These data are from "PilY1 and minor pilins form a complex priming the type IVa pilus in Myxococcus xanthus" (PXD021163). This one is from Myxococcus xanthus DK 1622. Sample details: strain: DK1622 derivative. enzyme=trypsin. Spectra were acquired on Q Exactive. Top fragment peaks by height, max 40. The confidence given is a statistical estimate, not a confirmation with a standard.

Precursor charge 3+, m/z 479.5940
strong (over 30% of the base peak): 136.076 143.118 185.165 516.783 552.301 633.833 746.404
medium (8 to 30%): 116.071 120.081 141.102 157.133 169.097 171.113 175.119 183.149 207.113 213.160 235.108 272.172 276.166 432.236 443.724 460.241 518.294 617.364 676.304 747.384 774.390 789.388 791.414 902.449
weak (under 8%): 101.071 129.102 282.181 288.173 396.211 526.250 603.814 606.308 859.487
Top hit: AVYAIQSEFRPR (prob. 99%)
Modified residues: none; Molecular formula: C65H101N19O18; Calculated mass: 1435.7572 Da; Precursor error: +2.1 ppm; Share of listed intensity explained: 64%; Organism: Myxococcus xanthus; Residues the ladder does not order: A1-V2, S7-E8, F9-R10
Peaks accounted for:
Q immonium 101.071
F immonium 120.081
Y immonium 136.076
a2 143.118
b2 171.113
y1 175.119
internal YA-CO 207.113
internal YA 235.108
y2 272.172
y4++ 288.173
y6++ 396.211
y7++ 460.241
y8++ 516.783
b5 518.294
y9++ 552.301
y10++ 633.833
y6-NH3 774.390
y6 791.414
y7-NH3 902.449